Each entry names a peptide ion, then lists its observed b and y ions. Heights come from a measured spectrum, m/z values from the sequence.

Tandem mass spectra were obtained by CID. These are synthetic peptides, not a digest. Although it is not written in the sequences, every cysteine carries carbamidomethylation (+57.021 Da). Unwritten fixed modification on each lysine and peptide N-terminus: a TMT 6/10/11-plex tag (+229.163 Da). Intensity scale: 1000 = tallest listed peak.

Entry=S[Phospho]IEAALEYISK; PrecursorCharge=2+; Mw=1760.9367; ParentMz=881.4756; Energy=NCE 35
#peak_mz	Height	assignment
376.276	430	y1
397.169	210	b1
463.308	780	y2
510.253	50	b2
562.332	60	y8^2
576.392	420	y3
626.853	30	y9^2
639.295	430	b3
683.395	390	y10^2
710.332	490	b4
739.455	1000	y4
781.369	630	b5
868.498	510	y5
894.453	190	b6
981.582	890	y6
1023.496	440	b7
1052.619	820	y7
1123.656	880	y8
1186.559	220	b8
1252.699	520	y9
1299.644	380	b9
1365.783	380	y10
1386.676	60	b10

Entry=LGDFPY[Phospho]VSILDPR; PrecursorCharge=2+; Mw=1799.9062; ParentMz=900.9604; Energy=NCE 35
#peak_mz	Height	assignment
272.172	300	y2
343.254	40	b1
400.276	30	b2
515.303	370	b3
570.278	40	y9^2
613.367	30	y5
643.813	20	y10^2
662.371	170	b4
700.399	40	y6
701.326	20	y11^2
729.837	50	y12^2
759.424	40	b5
799.467	70	y7
1002.453	20	b6
1042.497	30	y8
1101.522	40	b7
1139.550	90	y9
1188.554	30	b8
1286.618	200	y10
1301.638	20	b9
1401.645	20	y11
1414.722	30	b10
1458.667	20	y12
1529.749	1000	b11
1626.802	20	b12

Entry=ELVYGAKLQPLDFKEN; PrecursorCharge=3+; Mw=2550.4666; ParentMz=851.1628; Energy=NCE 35
#peak_mz	Height	assignment
359.213	160	b1
472.297	120	b2
497.774	10	y6^2
546.300	20	y7^2
571.365	190	b3
610.376	300	b7^2
619.361	110	y3
666.918	200	b8^2
730.948	1000	b9^2
734.429	350	b4
766.430	240	y4
779.474	50	b10^2
791.450	120	b5
836.016	160	b11^2
862.487	50	b6
881.019	30	y11^2
881.457	80	y5
893.529	530	b12^2
909.530	100	y12^2
967.064	50	b13^2
991.062	180	y13^2
994.541	20	y6
1040.596	80	y14^2
1091.593	290	y7
1097.138	90	y15^2
1145.693	20	b14^2
1219.652	40	y8
1332.736	50	y9
1460.888	40	b9
1786.052	10	b12

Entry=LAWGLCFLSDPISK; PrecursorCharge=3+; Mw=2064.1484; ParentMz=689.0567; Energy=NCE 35
#peak_mz	Height	assignment
288.700	20	y3^2
337.226	420	y4^2
343.254	50	b1
376.276	520	y1
394.739	60	y5^2
414.291	60	b2
438.255	30	y6^2
463.308	610	y2
494.797	60	y7^2
568.332	50	y8^2
576.392	260	y3
600.371	360	b3
648.347	70	y9^2
657.392	230	b4
673.445	1000	y4
704.889	10	y10^2
770.476	200	b5
788.472	280	y5
861.958	30	y13^2
875.504	270	y6
930.507	120	b6
988.588	30	y7
1077.575	130	b7
1135.656	30	y8
1190.659	70	b8
1277.691	30	b9
1392.718	260	b10

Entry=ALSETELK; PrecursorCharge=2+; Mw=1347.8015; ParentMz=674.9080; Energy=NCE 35
#peak_mz	Height	assignment
301.207	670	b1
376.276	700	y1
414.291	580	b2
489.360	1000	y2
501.323	340	b3
618.402	300	y3
630.366	680	b4
719.450	840	y4
731.414	250	b5
848.493	310	y5
860.456	930	b6
935.525	950	y6
973.540	480	b7
1048.609	660	y7

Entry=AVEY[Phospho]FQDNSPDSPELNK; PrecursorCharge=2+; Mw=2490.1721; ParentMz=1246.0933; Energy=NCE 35
#peak_mz	Height	assignment
376.276	40	y1
400.276	60	b2
490.319	60	y2
529.318	110	b3
603.403	160	y3
732.445	50	y4
772.348	90	b4
829.498	300	y5
916.530	1000	y6
919.416	80	b5
1031.557	70	y7
1046.459	20	y15^2
1047.475	130	b6
1128.610	430	y8
1162.502	560	b7
1215.642	230	y9
1276.545	170	b8
1329.685	430	y10
1363.577	130	b9
1444.712	130	y11
1460.630	30	b10
1572.770	40	y12
1575.657	630	b11
1662.689	40	b12
1719.839	70	y13
1888.784	30	b14
1962.868	30	y14

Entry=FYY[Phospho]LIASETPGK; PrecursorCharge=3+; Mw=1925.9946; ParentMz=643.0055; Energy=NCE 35
#peak_mz	Height	assignment
188.642	10	y1^2
265.679	94	y3^2
316.202	83	y4^2
376.276	313	y1
377.239	42	b1
424.240	31	y6^2
433.297	177	y2
459.758	31	y7^2
516.300	31	y8^2
530.350	1000	y3
540.302	21	b2
572.842	73	y9^2
631.398	729	y4
760.440	31	y5
775.889	42	y11^2
783.332	42	b3
847.472	31	y6
896.416	94	b4
1009.500	115	b5
1080.537	208	b6
1167.569	10	b7
1296.611	21	b8
1397.659	21	b9

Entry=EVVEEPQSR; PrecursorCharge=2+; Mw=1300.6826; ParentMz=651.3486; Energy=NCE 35
#peak_mz	Height	assignment
262.151	40	y2
359.213	250	b1
458.281	230	b2
487.262	920	y4
557.350	220	b3
616.305	290	y5
686.392	520	b4
745.348	100	y6
815.435	1000	b5
844.416	190	y7
912.488	10	b6
943.484	240	y8
1040.546	70	b7
1127.578	50	b8

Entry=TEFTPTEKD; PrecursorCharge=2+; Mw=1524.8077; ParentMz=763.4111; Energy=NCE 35
#peak_mz	Height	assignment
331.218	150	b1
460.260	490	b2
491.303	340	y2
533.785	40	y7^2
598.306	20	y8^2
607.329	390	b3
620.345	90	y3
696.892	1000	b8^2
708.377	660	b4
721.393	90	y4
818.446	930	y5
906.477	50	b6
919.493	340	y6
1035.520	230	b7
1066.562	390	y7
1195.604	150	y8

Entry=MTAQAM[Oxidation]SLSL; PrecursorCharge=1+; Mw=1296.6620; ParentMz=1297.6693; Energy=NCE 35
#peak_mz	Height	assignment
462.258	80	b2
533.295	130	b3
661.354	380	b4
732.391	450	b5
879.427	310	b6
937.466	10	y9
966.459	370	b7
1079.543	1000	b8
1166.575	880	b9

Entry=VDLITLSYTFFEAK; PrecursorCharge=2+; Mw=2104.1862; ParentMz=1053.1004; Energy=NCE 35
#peak_mz	Height	assignment
329.239	60	b1
376.276	200	y1
444.266	720	b2
447.313	250	y2
557.350	400	b3
576.355	160	y3
667.863	20	y9^2
670.434	480	b4
723.424	200	y4
771.481	320	b5
774.929	30	y11^2
831.471	20	y12^2
870.492	220	y5
884.565	400	b6
971.540	780	y6
1134.661	430	b8
1221.635	1000	y8
1235.708	160	b9
1334.719	420	y9
1382.777	50	b10
1435.767	810	y10
1529.845	140	b11
1548.851	260	y11
1658.888	200	b12
1661.935	450	y12
1729.925	110	b13
1776.962	180	y13

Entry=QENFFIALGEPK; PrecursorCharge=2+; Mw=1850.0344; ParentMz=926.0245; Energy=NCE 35
#peak_mz	Height	assignment
358.229	50	b1
376.276	80	y1
473.328	1000	y2
487.271	110	b2
601.314	110	b3
602.371	60	y3
659.393	370	y4
748.383	180	b4
772.477	190	y5
843.514	370	y6
895.451	330	b5
956.598	140	y7
1008.535	400	b6
1079.572	350	b7
1103.666	150	y8
1192.656	380	b8
1249.678	120	b9
1250.735	110	y9
1364.778	110	y10
1378.720	670	b10
1475.773	20	b11
1493.820	80	y11

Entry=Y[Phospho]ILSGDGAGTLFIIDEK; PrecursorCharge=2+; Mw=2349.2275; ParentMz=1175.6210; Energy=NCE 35
#peak_mz	Height	assignment
376.276	90	y1
473.200	90	b1
505.318	320	y2
586.284	90	b2
604.360	10	y8^2
620.345	130	y3
699.368	100	b3
733.429	160	y4
786.400	30	b4
826.441	20	y14^2
843.422	50	b5
846.513	130	y5
939.525	10	y16^2
958.448	1000	b6
993.582	190	y6
1015.470	70	b7
1086.507	160	b8
1106.666	110	y7
1143.528	190	b9
1207.714	60	y8
1244.576	10	b10
1264.735	160	y9
1335.772	30	y10
1357.660	40	b11
1392.794	790	y11
1504.729	80	b12
1507.821	40	y12
1564.842	80	y13
1617.813	90	b13
1651.874	100	y14
1730.897	60	b14
1764.958	50	y15
1845.924	150	b15
1878.042	50	y16
1974.966	50	b16

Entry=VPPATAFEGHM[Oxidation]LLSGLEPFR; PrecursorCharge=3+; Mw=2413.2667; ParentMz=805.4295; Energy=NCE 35
#peak_mz	Height	assignment
329.239	353	b1
419.240	471	y3
548.283	177	y4
618.832	529	b10^2
658.345	177	y11^2
661.367	59	y5
686.856	177	y12^2
692.350	824	b11^2
695.429	59	b5
718.388	353	y6
748.892	294	b12^2
766.466	177	b6
824.911	59	y14^2
848.950	59	b14^2
877.461	118	b15^2
913.534	118	b7
918.504	353	y8
934.003	177	b16^2
998.524	529	b17^2
1031.588	353	y9
1042.577	177	b8
1043.525	1000	y19^2
1099.599	235	b9
1120.585	118	b19^2
1178.624	177	y10